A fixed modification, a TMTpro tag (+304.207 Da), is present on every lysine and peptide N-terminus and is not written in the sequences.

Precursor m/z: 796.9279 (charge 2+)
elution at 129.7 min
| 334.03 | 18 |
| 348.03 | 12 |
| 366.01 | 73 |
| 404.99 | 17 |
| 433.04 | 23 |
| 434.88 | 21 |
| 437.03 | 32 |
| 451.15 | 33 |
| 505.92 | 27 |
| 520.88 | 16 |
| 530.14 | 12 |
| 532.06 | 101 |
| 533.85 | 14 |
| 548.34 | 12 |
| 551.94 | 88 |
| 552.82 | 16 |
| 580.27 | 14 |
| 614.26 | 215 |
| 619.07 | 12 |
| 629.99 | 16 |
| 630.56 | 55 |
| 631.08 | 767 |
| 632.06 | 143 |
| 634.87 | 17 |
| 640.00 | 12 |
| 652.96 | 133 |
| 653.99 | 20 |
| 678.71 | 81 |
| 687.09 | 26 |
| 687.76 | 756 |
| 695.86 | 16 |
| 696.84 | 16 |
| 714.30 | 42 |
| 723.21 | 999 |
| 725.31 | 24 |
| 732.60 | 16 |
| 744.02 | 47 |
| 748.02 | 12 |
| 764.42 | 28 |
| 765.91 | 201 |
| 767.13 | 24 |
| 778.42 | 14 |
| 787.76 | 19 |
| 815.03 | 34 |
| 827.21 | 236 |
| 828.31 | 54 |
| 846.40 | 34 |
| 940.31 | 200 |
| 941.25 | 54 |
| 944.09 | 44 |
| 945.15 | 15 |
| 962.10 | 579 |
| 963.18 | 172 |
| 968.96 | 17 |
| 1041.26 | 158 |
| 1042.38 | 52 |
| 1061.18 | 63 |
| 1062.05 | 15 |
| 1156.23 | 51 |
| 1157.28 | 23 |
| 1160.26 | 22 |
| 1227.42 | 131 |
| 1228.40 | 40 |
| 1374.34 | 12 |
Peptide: QVVPVLTDAM[Oxidation]AE - 99%
PTMs: oxidation on M10
Error: -2.5 ppm
Explained intensity: 55%
Backbone bonds with an ion: 8 of 11
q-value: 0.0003
Residues whose order the peaks leave open: P4-V5, M10-E12
Assignments: y3 at 366.01, b1 at 433.04, y4 at 437.03, b2 at 532.06, y5 at 551.94, y5 M+1 at 552.82, b3 at 631.08, b3 M+1 at 632.06, y6 at 652.96, y6 M+1 at 653.99, y7 at 765.91, b5 at 827.21, b5 M+1 at 828.31, b6 at 940.31, b6 M+1 at 941.25, y9-H2O at 944.09, y9-H2O M+1 at 945.15, y9 at 962.10, y9 M+1 at 963.18, b7 at 1041.26, b7 M+1 at 1042.38, y10 at 1061.18, y10 M+1 at 1062.05, y11 at 1160.26, b9 at 1227.42, b9 M+1 at 1228.40

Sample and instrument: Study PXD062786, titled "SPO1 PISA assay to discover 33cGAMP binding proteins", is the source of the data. The biological material was derived from Bacillus phage SPO1. The study asks which proteins in Bacillus phage SPO1-infected cell lysate bind the bacterial immune signal 3′3′-cGAMP, as part of discovering the anti-CBASS protein Acb4. Lysates were incubated with buffer, 3′3′-cGAMP or 3′3′-cGG, heated across a temperature gradient, and the soluble proteins were compared by TMT-multiplexed proteome integral solubility alteration (PISA) proteomics. Experimental condition: material: phage-infected cell lysate; extract: soluble protein after heat treatment (PISA); multiplexed conditions: buffer control, 3′3′-cGAMP 200 µM, 3′3′-cGG 200 µM; heat gradient 48–58 °C. Digestion of the proteins employed trypsin. Fragmentation: CID; instrument: Orbitrap Eclipse. Low-resolution MS/MS; allow 0.5 m/z on fragment masses.